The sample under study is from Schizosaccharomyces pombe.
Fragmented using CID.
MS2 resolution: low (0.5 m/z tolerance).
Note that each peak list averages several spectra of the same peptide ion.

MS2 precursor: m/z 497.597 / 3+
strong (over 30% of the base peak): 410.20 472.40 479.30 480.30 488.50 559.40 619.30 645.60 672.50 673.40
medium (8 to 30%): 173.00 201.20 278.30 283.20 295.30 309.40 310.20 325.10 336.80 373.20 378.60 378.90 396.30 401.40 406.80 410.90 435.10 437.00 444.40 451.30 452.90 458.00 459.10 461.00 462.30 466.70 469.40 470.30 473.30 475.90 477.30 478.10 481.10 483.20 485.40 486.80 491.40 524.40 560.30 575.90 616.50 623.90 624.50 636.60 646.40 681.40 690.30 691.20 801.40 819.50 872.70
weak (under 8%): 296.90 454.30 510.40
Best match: KDEVM(ox)AELDALIK (0.99)
Chemical formula: C64H111N15O23S
Calculated monoisotopic mass: 1489.7698 Da
Share of listed intensity explained: 47%
Order not fixed by the main ion series: K1-D2, E3-V4, A10-L11, I12-K13
Labelled peaks: 310.20 is b5(2+); 336.80 is y6(2+) or b6-18(2+); 373.20 is b3 or y3; 401.40 is y7(2+) or b7-18(2+); 410.20 is b7(2+); 437.00 is y8(2+); 444.40 is y4; 454.30 is b4-18; 466.70 is b8(2+); 472.40 is b4; 473.30 is b4 iso1; 510.40 is y9(2+); 524.40 is b9(2+); 559.40 is y5; 560.30 is y5 iso1; 616.50 is b11(2+); 619.30 is b5; 624.50 is y11(2+); 672.50 is y6; 673.40 is y6 iso1; 690.30 is b6; 691.20 is b6 iso1; 801.40 is y7 or b7-18; 819.50 is b7; 872.70 is y8